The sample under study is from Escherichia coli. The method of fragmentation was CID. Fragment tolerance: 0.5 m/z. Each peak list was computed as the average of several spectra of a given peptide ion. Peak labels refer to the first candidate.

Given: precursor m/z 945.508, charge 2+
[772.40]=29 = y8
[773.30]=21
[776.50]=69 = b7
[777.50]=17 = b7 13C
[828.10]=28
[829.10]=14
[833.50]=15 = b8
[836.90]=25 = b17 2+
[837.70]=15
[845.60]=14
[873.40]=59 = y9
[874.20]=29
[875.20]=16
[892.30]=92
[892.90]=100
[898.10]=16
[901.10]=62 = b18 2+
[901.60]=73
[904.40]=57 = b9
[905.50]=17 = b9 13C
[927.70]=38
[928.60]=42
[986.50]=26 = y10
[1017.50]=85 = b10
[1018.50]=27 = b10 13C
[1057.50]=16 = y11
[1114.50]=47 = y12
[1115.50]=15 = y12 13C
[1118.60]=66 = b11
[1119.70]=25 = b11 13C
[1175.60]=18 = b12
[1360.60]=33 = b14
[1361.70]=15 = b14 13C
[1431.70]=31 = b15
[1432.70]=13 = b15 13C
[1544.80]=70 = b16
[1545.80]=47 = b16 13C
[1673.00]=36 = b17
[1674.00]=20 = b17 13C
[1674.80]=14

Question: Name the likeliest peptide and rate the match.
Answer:
#1 KGYINSLGALTGGQALQQA - 99%

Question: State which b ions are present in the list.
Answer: b7, b8, b9, b10, b11, b12, b14, b15, b16, b17 and b18.

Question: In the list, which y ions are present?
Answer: y8, y9, y10, y11 and y12.